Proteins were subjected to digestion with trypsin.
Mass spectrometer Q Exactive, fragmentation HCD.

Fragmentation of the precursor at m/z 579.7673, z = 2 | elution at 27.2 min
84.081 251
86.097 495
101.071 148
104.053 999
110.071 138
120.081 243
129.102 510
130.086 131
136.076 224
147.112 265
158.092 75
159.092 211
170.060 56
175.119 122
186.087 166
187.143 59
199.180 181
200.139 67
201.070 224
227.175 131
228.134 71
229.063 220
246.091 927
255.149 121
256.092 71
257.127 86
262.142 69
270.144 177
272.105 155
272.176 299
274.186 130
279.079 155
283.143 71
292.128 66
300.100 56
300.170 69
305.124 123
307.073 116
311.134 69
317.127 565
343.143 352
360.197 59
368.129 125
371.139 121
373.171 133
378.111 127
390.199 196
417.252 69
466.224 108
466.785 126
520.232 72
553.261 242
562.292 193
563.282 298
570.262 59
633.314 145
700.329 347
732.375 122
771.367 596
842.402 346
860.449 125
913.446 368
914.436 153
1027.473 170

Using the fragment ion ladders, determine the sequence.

The neutral mass calculated from the precursor m/z 579.7673 and charge 2+ is 1157.520 Da.

y series, read from the C-terminus, starting from water plus a proton (19.018):
y1 147.112: +128.094 = K
y2 262.142: +115.030 = D
y3 390.199: +128.057 = Q
y4 553.261: +163.062 = Y
y5 700.329: +147.068 = F
y6 771.367: +71.038 = A
y7 842.402: +71.035 = A
y8 913.446: +71.044 = A
y9 1027.473: +114.027 = N
Delta mass, final y ion to intact peptide (MH+): 131.05 = M

b ladder as read from the N-terminus, with a proton (1.007) as the base:
b2 246.091: +245.084 = a gap that could be M + N
b3 317.127: +71.036 = A

The spectrum matches MNAAAFYQDK, whose calculated mass is 1157.518 Da.

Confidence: high, 99%
Annotation: imm(K-NH3) 84.08, imm(Q) 101.07, imm(M) 104.05, imm(F) 120.08, y1-H2O 129.10, y1-NH3 130.09, imm(Y) 136.08, y1 147.11, int(NA-CO) 158.09, int(NA) 186.09, b2-NH3 229.06, b2 246.09, int(NAA) 257.13, y2 262.14, int(YQ) 292.13, b3-NH3 300.10, b3 317.13, b4-NH3 371.14, y3-NH3 373.17, y3 390.20, y4 553.26, y5 700.33, y6 771.37, y7 842.40, y8 913.45, y9 1027.47